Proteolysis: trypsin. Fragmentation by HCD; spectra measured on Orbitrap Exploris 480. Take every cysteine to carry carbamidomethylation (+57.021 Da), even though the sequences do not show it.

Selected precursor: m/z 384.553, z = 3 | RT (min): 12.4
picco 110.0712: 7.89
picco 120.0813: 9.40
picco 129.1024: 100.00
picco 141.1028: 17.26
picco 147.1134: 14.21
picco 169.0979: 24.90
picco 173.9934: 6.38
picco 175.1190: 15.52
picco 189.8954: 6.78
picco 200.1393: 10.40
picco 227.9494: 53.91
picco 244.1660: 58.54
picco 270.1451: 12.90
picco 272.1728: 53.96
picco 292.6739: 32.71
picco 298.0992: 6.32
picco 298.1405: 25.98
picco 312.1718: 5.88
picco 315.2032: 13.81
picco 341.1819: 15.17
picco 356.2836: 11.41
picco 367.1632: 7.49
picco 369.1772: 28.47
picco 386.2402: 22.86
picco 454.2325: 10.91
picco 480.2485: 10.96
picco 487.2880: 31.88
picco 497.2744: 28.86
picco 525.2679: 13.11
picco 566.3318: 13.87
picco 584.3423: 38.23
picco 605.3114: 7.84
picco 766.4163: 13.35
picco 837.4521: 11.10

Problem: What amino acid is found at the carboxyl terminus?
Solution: It is lysine (K).

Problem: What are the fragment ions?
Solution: 147.11: y1, 244.17: y2, 315.20: y3, 386.24: y4, 487.29: y5, 584.34: y6, 292.67: y6^2, 200.14: b2, 497.27: b5, 766.42: b8, 837.45: b9, 129.10: y1-H2O, 566.33: y6-H2O, 480.25: b5-NH3, 141.10: PA-CO internal, 169.10: PA internal, 270.15: APT internal, 298.14: PAE internal, 341.18: APTA internal, 369.18: PAEA internal

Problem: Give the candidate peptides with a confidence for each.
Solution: AKPAEAPTAAPK
Confidence: confident, 99%

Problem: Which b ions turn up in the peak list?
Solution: b2, b5, b8 and b9.

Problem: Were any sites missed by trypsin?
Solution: No, none.

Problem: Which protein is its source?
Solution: Dihydrolipoyllysine-residue succinyltransferase component of 2-oxoglutarate dehydrogenase complex, mitochondrial (DLST, G5C1L8, Heterocephalus glaber), residues 154 to 165.